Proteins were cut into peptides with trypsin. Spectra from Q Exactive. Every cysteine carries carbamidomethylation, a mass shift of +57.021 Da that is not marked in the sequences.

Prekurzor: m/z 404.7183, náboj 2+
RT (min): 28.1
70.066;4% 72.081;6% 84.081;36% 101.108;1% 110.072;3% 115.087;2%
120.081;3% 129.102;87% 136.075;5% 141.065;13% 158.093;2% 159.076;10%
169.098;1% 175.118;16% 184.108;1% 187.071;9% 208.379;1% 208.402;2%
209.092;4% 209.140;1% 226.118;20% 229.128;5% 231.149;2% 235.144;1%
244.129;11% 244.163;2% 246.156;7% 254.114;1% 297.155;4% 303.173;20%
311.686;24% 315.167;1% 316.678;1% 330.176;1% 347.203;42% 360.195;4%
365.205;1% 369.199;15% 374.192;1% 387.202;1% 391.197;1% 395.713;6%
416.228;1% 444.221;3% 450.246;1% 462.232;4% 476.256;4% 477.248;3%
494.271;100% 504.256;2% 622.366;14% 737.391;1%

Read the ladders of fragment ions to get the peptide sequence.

The precursor m/z of 404.7183 at charge 2+ translates to a neutral mass of 807.422 Da.

y series, C-terminal end first, starting from the mass of water plus a proton (19.018):
y1 175.118: +156.100 = R
y2 246.156: +71.038 = A
y3 347.203: +101.047 = T
y4 494.271: +147.068 = F
y5 622.366: +128.095 = K
y6 737.391: +115.025 = D
MH+ exceeds the last y ion by 71.04, corresponding to A

Here is the b series, read from the N-terminus and starting from a proton (1.007):
b(n) 187.071: +186.064 = maybe W, or A + D, or E + G; order not shown
b(n) 315.167: +128.096 = K
b(n) 462.232: +147.065 = F
Step from the last b ion to MH+ less water: 328.19 = a gap that this step does not resolve

Peptide matched to the spectrum: ADKFTAR, computed mass 807.424 Da.

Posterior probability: 99%
Ions assigned: y1 at 175.118, y2 at 246.156, y3 at 347.203, y4 at 494.271, y5 at 622.366, y5 2+ at 311.686, y6 at 737.391, y6 2+ at 369.199, b2 at 187.071, b3 at 315.167, b4 at 462.232, y1-NH3 at 158.093, y2-NH3 at 229.128, y3-NH3 at 330.176, y4-H2O at 476.256, y4-NH3 at 477.248, y5-NH3 2+ at 303.173, y6-H2O 2+ at 360.195, b3-H2O at 297.155, b4-H2O at 444.221, a2 at 159.076, prec-H2O 2+ at 395.713, DK internal at 244.129, DKF internal at 391.197, Imm-K-NH3 at 84.081, Imm-K at 101.108, Imm-F at 120.081